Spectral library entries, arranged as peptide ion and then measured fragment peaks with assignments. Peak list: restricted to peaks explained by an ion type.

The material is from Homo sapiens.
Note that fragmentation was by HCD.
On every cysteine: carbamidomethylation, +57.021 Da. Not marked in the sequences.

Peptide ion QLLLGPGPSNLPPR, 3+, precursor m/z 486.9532
127.087  8 "internal GP-28"
155.081  11 "internal GP"
175.119  36 "y1"
185.116  13 "y3^2"
214.155  17 "a2"
224.139  11 "b2-18"
242.149  16 "b2"
255.145  6 "y2-17"
272.172  17 "y2"
281.125  6 "internal PSN-18"
299.135  6 "internal PSN"
337.223  12 "b3-18"
338.206  10 "b3-17"
351.214  7 "y3-18"
352.197  17 "y3-17"
355.234  17 "b3"
369.224  100 "y3"
390.722  13 "y7^2"
450.305  6 "b4-18"
459.246  6 "y9-17^2"
467.758  7 "y9^2"
482.309  24 "y4"
496.269  6 "y10^2"
507.329  12 "b5-18"
525.338  9 "b5"
579.328  6 "y5-17"
596.351  31 "y5"
661.403  13 "b7-18"
666.359  7 "y6-17"
679.413  10 "b7"
683.383  28 "y6"
780.435  14 "y7"
820.432  7 "y8-17"
837.459  18 "y8"
Confidence: 99%

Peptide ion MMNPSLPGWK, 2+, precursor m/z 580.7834
104.053  45 "Imm-M"
127.087  10 "internal PG-28"
129.102  24 "y1-18"
130.086  16 "y1-17"
147.113  27 "y1"
155.081  16 "internal PG"
159.092  13 "Imm-W"
201.123  11 "internal SL"
235.093  62 "a2"
246.090  13 "internal MN"
263.088  33 "b2"
341.160  9 "internal PGW"
377.131  12 "b3"
392.721  20 "y7^2"
487.266  100 "y4"
600.348  9 "y5"
687.382  14 "y6"
784.435  74 "y7"
898.479  30 "y8"
Confidence: 99%